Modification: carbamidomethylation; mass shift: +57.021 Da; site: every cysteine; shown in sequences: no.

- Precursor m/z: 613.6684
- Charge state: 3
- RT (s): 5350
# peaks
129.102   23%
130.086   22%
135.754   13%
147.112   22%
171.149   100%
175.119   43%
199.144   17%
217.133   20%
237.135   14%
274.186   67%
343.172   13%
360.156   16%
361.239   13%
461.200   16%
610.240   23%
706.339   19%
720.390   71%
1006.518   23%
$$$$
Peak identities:
* 147.11 = y1+ +K
* 361.24 = y3+ +TI
* 720.39 = y6+ +PFD
* 199.14 = b2+ +VV
* 1006.52 = b9+
* 129.10 = y1-H2O+
* 130.09 = y1-NH3+
* 171.15 = a2+
* 237.14 = int. VH
* 360.16 = int. PFD
* 461.20 = int. PFDT
ID: VVVVHDELDIPFDTIK [0.90]
Modified residues: none; Explained intensity: 63%; Bond coverage: 5 of 15; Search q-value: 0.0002; Precursor neutral mass: 1837.983 Da

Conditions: The material is from Microbacterium sp. LEw-1055. Shotgun proteomics of the bacterium Microbacterium lemovicicum Viu22 exposed to 10 µM uranyl nitrate versus an untreated control, sampled at 30 min, 4 h and 24 h. Proteins were identified against a database derived from the strain's complete genome. The sample: strain: Viu22. Digestion of the proteins employed trypsin. Which instrument? Q Exactive HF.